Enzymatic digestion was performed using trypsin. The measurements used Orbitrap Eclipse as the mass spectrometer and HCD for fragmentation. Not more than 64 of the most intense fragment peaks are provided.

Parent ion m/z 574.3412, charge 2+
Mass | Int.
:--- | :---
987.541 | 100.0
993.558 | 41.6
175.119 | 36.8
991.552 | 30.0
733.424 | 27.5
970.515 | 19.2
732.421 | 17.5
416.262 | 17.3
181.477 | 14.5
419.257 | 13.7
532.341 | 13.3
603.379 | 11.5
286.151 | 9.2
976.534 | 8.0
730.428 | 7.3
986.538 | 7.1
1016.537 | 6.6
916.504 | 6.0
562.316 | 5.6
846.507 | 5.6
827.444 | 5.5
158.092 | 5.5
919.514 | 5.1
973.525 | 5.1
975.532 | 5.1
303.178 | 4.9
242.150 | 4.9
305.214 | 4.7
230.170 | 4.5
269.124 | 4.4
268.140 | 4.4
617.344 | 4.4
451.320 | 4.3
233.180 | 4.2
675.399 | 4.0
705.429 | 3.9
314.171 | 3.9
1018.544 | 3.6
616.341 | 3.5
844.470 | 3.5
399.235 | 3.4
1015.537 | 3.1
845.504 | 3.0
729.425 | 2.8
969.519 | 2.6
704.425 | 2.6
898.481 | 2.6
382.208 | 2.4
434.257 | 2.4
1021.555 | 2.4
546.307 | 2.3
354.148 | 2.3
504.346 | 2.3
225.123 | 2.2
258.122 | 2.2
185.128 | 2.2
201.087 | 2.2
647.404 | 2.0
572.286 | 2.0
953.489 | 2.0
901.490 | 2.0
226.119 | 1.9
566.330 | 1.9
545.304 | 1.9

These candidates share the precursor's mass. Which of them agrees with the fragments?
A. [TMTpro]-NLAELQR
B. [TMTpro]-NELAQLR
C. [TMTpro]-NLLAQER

Answer: A
For the b and y ions, the match counts are 11 for A, 5 for B and 5 for C.

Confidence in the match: 99%
Fragment matches: 175.119 (y1) | 303.178 (y2) | 416.262 (y3) | 545.304 (y4) | 616.341 (y5) | 729.425 (y6) | 419.257 (b1) | 532.341 (b2) | 603.379 (b3) | 732.421 (b4) | 845.504 (b5) | 158.092 (y1-NH3) | 286.151 (y2-NH3) | 399.235 (y3-NH3) | 504.346 (a2) | 704.425 (a4) | 314.171 (int LAE) | 305.214 (whole tag)